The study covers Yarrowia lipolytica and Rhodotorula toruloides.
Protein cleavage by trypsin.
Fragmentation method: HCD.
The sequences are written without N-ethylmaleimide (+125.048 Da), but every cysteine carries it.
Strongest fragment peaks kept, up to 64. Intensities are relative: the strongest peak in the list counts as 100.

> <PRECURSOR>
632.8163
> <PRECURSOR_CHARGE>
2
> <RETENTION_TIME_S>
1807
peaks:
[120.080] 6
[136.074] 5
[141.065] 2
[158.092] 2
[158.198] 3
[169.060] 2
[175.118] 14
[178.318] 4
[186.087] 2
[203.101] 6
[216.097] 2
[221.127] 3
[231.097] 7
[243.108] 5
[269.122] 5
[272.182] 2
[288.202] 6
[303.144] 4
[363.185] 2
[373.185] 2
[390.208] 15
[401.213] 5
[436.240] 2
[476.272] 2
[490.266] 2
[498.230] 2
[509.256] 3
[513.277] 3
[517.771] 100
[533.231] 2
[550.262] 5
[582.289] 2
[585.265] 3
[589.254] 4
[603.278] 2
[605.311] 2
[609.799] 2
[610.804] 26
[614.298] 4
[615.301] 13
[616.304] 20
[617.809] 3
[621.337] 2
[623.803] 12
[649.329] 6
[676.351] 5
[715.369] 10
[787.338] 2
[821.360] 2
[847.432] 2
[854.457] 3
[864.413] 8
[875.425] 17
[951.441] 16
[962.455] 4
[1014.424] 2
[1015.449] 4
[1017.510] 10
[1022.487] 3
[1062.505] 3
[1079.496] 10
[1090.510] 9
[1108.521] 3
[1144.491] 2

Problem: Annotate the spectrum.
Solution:
- Y immonium, 136.074
- y1-NH3+, 158.092
- y1+, 175.118
- a2+, 203.101
- SQ internal, 216.097
- b2+, 231.097
- y3-NH3+, 373.185
- y3+, 390.208
- y7++, 436.240
- y8-NH3++, 509.256
- y8++, 517.771
- b4-NH3+, 533.231
- b4+, 550.262
- y9++, 582.289
- y5+, 616.304
- a5+, 621.337
- p-H2O++, 623.803
- b5+, 649.329
- y6+, 715.369
- a7+, 847.432
- y7-NH3+, 854.457
- b7+, 875.425
- b8+, 962.455
- y8-NH3+, 1017.510
- b9+, 1090.510

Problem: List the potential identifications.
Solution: TEYRVPESQR
Est. probability: 0.99

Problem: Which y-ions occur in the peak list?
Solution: y1, y3, y5, y6, y7, y8 and y9.

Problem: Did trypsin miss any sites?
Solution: 1, C-terminal to R4.